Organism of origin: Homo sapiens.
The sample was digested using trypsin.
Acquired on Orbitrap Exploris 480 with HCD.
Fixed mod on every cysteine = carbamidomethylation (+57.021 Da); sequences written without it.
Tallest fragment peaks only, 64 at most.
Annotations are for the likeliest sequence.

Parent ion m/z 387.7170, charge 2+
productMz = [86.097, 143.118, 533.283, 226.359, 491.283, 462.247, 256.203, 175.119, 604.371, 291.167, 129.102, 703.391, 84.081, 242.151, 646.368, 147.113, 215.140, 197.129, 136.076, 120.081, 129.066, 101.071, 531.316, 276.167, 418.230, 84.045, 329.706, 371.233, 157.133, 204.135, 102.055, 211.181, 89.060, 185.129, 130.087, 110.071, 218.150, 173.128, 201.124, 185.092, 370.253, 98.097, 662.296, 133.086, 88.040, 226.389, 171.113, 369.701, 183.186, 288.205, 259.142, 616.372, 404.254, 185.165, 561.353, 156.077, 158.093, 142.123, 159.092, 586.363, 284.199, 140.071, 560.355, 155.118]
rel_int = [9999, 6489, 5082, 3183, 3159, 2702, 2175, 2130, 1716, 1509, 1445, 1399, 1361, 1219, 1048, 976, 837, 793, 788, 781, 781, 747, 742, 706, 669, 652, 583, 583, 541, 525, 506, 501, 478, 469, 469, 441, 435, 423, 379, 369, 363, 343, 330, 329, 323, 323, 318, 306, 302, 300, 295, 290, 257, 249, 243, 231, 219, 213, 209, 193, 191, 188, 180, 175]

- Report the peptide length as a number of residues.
  Peptide length = 7 residues.

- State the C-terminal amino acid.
  R, arginine.

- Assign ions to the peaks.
  86.10 = immonium L/I, 101.07 = a2, 129.07 = b2, 143.12 = internal GL-CO, 157.13 = internal LA-CO, 158.09 = y1-NH3, 159.09 = immonium W, 171.11 = internal GL, 175.12 = y1, 185.13 = internal LA, 242.15 = b3, 259.14 = y2-NH3, 276.17 = y2, 462.25 = y3, 533.28 = y4, 646.37 = y5, 703.39 = y6

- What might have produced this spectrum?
  AGLAWTR [high]

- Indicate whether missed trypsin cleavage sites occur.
  Missed cleavages: none.